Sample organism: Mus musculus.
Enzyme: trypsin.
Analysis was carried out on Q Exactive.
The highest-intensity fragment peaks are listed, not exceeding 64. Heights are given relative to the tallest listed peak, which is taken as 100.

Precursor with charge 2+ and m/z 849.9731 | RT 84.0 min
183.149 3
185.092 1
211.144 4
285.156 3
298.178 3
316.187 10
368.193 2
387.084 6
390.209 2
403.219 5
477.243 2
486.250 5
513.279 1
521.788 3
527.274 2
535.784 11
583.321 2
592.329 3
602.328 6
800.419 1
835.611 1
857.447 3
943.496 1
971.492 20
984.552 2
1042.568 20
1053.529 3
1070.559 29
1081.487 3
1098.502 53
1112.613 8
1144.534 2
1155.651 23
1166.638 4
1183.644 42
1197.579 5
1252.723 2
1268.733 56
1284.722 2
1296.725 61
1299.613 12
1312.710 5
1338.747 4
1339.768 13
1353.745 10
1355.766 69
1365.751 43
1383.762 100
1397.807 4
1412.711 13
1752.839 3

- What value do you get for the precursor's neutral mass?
  M = (m/z − 1.00728) × 2 = 1697.932 Da.

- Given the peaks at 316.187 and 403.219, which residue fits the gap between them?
  Here the gap is 87.032, a match for serine (S) with its residue mass of 87.032.

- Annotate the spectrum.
  - 183.149: int PL-CO
- 185.092: int SP
- 211.144: int PL
- 298.178: y(3)-H2O
- 316.187: y(3)
- 403.219: y(4)
- 477.243: b(10)-H2O^2
- 486.250: b(10)^2
- 527.274: b(11)-NH3^2
- 535.784: b(11)^2
- 583.321: b(12)-H2O^2
- 592.329: b(12)^2
- 602.328: b(6)
- 857.447: b(9)
- 943.496: a(10)
- 971.492: b(10)
- 1042.568: a(11)
- 1053.529: b(11)-NH3
- 1070.559: b(11)
- 1155.651: a(12)
- 1183.644: b(12)
- 1268.733: a(13)
- 1296.725: b(13)
- 1355.766: a(14)
- 1365.751: b(14)-H2O
- 1383.762: b(14)

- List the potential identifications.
  LRSSASPTGNVLLSPLS
Assignment confidence: 99%

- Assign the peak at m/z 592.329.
  The signal at m/z 592.329 is annotated b(12)^2: the first 12 residues (LRSSASPTGNVL), charge 2+.

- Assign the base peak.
  Ion: b(14). m/z: 1383.762. Corresponds to the first 14 residues (LRSSASPTGNVLLS), charge 1+.

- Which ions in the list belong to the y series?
  y3 and y4.